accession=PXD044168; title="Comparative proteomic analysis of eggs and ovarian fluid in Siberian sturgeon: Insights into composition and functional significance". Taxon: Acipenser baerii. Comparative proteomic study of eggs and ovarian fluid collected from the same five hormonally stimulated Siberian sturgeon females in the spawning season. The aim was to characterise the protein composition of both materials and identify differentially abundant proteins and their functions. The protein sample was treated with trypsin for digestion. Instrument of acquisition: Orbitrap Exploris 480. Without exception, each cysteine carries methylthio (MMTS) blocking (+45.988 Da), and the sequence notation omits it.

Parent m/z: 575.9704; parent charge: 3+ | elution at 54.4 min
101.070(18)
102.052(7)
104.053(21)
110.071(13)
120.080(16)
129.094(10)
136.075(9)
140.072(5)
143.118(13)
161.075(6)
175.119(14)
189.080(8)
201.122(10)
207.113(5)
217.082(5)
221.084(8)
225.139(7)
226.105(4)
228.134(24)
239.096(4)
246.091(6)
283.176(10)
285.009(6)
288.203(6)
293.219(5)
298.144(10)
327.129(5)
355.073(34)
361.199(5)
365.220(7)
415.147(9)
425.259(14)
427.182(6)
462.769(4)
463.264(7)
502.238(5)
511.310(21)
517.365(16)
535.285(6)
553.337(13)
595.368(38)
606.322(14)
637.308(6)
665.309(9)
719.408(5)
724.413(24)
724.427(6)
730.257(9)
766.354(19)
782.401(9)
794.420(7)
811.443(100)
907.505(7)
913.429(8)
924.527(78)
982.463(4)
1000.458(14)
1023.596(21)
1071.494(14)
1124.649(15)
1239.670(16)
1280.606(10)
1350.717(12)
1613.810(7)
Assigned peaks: 175.119 = y1, 288.203 = y2, 425.259 = y3, 595.368 = y5, 724.413 = y6, 811.443 = y7, 924.527 = y8, 462.769 = y8^2+, 1023.596 = y9, 1124.649 = y10, 1239.670 = y11, 228.134 = b3, 794.420 = y7-NH3, 907.505 = y8-NH3, 1350.717 = y12-NH3, 143.118 = a2, 201.122 = internal-TV, 217.082 = internal-DT, 246.091 = internal-GGM, 101.070 = imm Q, 104.053 = imm M, 110.071 = imm H
Best candidate: IGGMQDTVLSEGLHIR
Probability correct: 0.50
Alternative assignments: LGGMQDTVLSEGLHIR - 0.50
The sequence fits with Ile and with Leu.
Measured neutral mass: 1724.889 Da